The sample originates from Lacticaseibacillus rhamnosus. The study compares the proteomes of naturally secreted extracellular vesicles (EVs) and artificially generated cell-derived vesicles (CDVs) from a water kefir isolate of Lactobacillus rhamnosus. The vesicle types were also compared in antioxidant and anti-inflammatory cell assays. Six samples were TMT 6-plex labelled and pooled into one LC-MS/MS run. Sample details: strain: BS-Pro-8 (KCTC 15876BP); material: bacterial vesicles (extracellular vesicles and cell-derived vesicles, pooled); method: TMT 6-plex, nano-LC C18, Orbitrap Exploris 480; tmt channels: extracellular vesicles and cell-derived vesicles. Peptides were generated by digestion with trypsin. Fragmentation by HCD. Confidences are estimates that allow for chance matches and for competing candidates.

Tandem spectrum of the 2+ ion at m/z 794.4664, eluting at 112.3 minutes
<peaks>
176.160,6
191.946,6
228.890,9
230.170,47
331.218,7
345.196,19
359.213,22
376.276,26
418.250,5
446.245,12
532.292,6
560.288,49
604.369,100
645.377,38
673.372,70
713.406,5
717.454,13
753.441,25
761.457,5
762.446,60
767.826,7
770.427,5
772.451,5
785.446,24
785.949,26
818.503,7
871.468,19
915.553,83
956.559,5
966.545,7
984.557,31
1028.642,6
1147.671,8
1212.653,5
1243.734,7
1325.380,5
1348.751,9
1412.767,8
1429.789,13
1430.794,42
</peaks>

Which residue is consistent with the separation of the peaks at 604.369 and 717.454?
The peaks are 113.085 apart, matching leucine or isoleucine (L/I) with residue mass 113.084.

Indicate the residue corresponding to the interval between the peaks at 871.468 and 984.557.
The distance between the peaks is 113.089, which fits the residue mass of leucine or isoleucine (L/I), 113.084.

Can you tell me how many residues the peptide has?
Residues: 10.

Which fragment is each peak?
[(376.276, "y1"), (604.369, "y3"), (717.454, "y4"), (818.503, "y5"), (915.553, "y6"), (1028.642, "y7"), (1243.734, "y9"), (345.196, "b1"), (446.245, "b2"), (560.288, "b3"), (673.372, "b4"), (770.427, "b5"), (871.468, "b6"), (984.557, "b7"), (1212.653, "b9"), (966.545, "b7-H2O"), (418.250, "a2"), (532.292, "a3"), (645.377, "a4"), (956.559, "a7"), (785.949, "prec-NH3²⁺"), (230.170, "intact tag")]

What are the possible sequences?
(tmt)-DTNLPTLPMK(tmt)
Confidence in the match: secure

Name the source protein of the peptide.
Wzm (wzm, Q58Z36), residues 287 to 296.

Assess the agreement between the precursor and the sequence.
Theoretical m/z 794.4627; mass error +4.7 ppm.

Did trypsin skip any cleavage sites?
Missed cleavages: none.

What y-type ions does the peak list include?
y1, y3, y4, y5, y6, y7 and y9.